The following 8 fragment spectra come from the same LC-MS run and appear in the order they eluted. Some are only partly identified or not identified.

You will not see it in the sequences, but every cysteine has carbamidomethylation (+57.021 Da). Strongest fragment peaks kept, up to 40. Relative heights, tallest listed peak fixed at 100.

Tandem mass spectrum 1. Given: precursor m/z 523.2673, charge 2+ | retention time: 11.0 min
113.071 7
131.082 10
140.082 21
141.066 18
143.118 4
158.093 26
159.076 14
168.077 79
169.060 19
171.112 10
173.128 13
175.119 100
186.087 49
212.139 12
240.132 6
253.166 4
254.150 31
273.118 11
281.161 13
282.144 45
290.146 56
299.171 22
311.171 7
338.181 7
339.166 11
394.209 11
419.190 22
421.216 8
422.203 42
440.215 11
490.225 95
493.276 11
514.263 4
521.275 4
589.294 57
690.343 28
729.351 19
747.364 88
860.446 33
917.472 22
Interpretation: QGLGTVAQ(+0.98)DR
Conf.: very strong
Assignments:
175.119 y1
290.146 y2
419.190 y3
490.225 y4
589.294 y5
690.343 y6
747.364 y7
860.446 y8
917.472 y9
186.087 b2
299.171 b3
273.118 y2-NH3
729.351 y7-H2O
168.077 b2-H2O
169.060 b2-NH3
281.161 b3-H2O
282.144 b3-NH3
338.181 b4-H2O
339.166 b4-NH3
440.215 b5-NH3
158.093 a2
514.263 parent-H2O^2
131.082 int(GT-CO)
141.066 int(GT-H2O)
143.118 int(GL-CO)
159.076 int(GT)
171.112 int(GL)

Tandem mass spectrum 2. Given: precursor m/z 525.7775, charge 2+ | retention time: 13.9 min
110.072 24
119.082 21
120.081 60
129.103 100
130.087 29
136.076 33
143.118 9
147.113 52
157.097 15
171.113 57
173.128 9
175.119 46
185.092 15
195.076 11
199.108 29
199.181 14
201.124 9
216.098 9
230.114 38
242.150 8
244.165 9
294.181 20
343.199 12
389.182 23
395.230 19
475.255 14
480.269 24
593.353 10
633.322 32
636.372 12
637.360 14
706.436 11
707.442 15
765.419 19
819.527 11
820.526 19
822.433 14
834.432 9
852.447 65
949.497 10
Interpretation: TPSQ(+0.98)IQTFK
Conf.: moderate
Next best: TPSQIQ(+0.98)TFK (very weak)
Same sequence; the site is what is uncertain.
Assignments (first sequence):
147.113 y1
294.181 y2
395.230 y3
636.372 y5
765.419 y6
852.447 y7
949.497 y8
475.255 y8^2
199.108 b2
129.103 y1-H2O
130.087 y1-NH3
834.432 y7-H2O
171.113 a2
157.097 int(PS-CO)
185.092 int(PS)
230.114 int(QT)
242.150 int(IQ)
343.199 int(IQT)
120.081 imm(F)

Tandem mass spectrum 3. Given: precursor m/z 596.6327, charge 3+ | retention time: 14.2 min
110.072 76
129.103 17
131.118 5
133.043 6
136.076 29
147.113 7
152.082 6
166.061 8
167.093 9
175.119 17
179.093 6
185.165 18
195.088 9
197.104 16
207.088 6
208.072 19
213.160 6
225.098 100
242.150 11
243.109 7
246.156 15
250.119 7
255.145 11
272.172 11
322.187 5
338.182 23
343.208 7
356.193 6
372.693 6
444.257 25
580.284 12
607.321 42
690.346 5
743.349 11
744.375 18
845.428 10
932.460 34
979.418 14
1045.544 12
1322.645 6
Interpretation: THLQDYIATHYTAPR isolated at M+1
Conf.: strong
Assignments:
175.119 y1
272.172 y2
343.208 y3
444.257 y4
607.321 y5
744.375 y6
372.693 y6^2
845.428 y7
255.145 y2-NH3
110.072 imm(H)
136.076 imm(Y)

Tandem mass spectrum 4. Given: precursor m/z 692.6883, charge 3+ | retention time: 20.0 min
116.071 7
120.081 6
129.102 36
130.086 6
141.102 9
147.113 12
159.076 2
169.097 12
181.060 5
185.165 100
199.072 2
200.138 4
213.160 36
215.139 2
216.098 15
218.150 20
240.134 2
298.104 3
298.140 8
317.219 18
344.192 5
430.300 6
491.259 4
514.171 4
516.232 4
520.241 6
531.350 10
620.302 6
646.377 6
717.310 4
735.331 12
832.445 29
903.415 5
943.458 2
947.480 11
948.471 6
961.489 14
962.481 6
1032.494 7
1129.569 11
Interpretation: unknown

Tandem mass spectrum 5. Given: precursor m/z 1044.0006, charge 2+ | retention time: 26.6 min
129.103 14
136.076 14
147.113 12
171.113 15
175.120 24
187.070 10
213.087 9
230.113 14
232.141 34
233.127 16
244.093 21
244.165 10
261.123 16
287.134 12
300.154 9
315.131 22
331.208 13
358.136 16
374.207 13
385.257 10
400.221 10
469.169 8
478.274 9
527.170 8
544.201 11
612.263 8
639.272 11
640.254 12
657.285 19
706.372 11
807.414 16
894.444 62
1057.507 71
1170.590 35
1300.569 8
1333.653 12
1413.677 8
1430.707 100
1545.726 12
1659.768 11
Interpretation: VGE(+14.02)GANDPYLYSTNNFVGR
Conf.: weak
Assignments:
175.120 y1
232.141 y2
331.208 y3
478.274 y4
706.372 y6
807.414 y7
894.444 y8
1057.507 y9
1170.590 y10
1333.653 y11
1430.707 y12
1545.726 y13
1659.768 y14
300.154 b3
657.285 b7
1413.677 y12-NH3
639.272 b7-H2O
640.254 b7-NH3
129.103 a2
213.087 int(DP)
233.127 int(PY-CO)
261.123 int(PY)
358.136 int(GAND)
374.207 int(PYL)
136.076 imm(Y)

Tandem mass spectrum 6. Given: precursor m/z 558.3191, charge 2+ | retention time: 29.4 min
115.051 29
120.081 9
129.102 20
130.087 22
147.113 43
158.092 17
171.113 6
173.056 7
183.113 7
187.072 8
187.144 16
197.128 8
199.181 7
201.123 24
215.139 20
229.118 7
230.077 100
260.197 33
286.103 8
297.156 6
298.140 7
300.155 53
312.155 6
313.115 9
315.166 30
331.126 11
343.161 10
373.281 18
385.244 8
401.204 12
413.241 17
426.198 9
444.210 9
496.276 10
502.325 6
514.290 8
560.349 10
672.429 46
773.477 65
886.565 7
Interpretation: unknown

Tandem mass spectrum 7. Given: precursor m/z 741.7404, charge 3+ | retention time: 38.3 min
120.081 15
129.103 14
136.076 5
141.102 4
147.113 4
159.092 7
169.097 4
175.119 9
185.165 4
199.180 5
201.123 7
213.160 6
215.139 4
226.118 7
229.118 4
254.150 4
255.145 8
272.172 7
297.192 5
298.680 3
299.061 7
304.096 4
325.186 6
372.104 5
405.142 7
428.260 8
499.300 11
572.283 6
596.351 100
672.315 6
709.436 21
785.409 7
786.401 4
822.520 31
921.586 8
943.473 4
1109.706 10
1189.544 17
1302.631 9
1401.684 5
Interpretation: no confident match

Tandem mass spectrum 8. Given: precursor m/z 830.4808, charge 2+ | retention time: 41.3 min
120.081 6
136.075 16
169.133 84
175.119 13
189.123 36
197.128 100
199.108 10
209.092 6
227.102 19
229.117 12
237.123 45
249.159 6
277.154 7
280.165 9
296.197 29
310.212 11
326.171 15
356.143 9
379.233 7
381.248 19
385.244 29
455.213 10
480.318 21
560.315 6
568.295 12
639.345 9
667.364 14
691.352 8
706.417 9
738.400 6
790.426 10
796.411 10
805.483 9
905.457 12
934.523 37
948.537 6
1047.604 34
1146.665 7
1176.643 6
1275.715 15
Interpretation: VPVIAPEVELIDPVAV
Conf.: very strong
Assignments:
189.123 y2
385.244 y4
197.128 b2
296.197 b3
480.318 b5
706.417 b7
805.483 b8
934.523 b9
1047.604 b10
1275.715 b12
169.133 a2
199.108 int(PE-CO)
209.092 int(PE-H2O)
227.102 int(PE)
229.117 int(EV)
310.212 int(PVI)
326.171 int(PEV)
381.248 int(PVIA)
455.213 int(PEVE)
568.295 int(PEVEL)

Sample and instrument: Enzyme: trypsin. Mass spectrometer used: Q Exactive.